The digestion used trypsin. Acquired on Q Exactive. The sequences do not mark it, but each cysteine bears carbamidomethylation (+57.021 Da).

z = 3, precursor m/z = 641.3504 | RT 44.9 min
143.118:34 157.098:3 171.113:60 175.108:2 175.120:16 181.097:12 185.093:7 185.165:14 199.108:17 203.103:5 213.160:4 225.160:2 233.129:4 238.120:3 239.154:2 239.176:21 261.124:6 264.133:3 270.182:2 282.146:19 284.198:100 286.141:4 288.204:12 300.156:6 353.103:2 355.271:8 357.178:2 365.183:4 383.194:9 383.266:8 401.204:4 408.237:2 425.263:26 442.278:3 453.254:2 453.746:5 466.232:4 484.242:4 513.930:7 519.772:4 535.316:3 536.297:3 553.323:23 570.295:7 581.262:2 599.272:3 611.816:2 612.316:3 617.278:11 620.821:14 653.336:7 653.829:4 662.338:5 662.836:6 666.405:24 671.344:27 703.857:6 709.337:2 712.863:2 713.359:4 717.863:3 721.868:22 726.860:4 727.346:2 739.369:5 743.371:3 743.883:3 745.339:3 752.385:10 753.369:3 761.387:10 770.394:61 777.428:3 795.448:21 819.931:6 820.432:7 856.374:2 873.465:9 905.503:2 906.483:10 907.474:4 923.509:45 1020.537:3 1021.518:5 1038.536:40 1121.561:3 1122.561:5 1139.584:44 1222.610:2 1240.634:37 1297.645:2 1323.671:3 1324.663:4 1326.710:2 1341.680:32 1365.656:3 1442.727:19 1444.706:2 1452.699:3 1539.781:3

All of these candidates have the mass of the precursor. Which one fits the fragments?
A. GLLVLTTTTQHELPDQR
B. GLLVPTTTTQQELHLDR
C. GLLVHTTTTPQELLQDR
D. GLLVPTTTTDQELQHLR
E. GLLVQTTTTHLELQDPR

Candidate D.

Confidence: near certain, 99%
Annotated peaks: y1 = 175.120 | y2 = 288.204 | y3 = 425.263 | y4 = 553.323 | y5 = 666.405 | y6 = 795.448 | y7 = 923.509 | y8 = 1038.536 | y8++ = 519.772 | y9 = 1139.584 | y9++ = 570.295 | y10 = 1240.634 | y10++ = 620.821 | y11 = 1341.680 | y11++ = 671.344 | y12 = 1442.727 | y12++ = 721.868 | y13 = 1539.781 | y13++ = 770.394 | y14++ = 819.931 | b2 = 171.113 | b3 = 284.198 | b4 = 383.266 | y3-NH3 = 408.237 | y4-H2O = 535.316 | y4-NH3 = 536.297 | y7-H2O = 905.503 | y7-NH3 = 906.483 | y7-H2O++ = 453.254 | y7-NH3++ = 453.746 | y8-NH3 = 1021.518 | y9-NH3 = 1122.561 | y10-H2O = 1222.610 | y10-H2O++ = 611.816 | y11-H2O = 1323.671 | y11-NH3 = 1324.663 | y11-H2O++ = 662.338 | y11-NH3++ = 662.836 | y12-H2O++ = 712.863 | y12-NH3++ = 713.359 | y13-H2O++ = 761.387 | a2 = 143.118 | a4 = 355.271 | TT-CO internal = 175.108 | PT-H2O internal = 181.097 | TT-H2O internal = 185.093 | LV-CO internal = 185.165 | PT internal = 199.108 | TT internal = 203.103 | LV internal = 213.160 | PTT-H2O internal = 282.146 | PTT internal = 300.156 | PTTT internal = 401.204 | PTTTTD internal = 617.278 | y10-H2O++ isotope = 612.316 | y14++ isotope = 820.432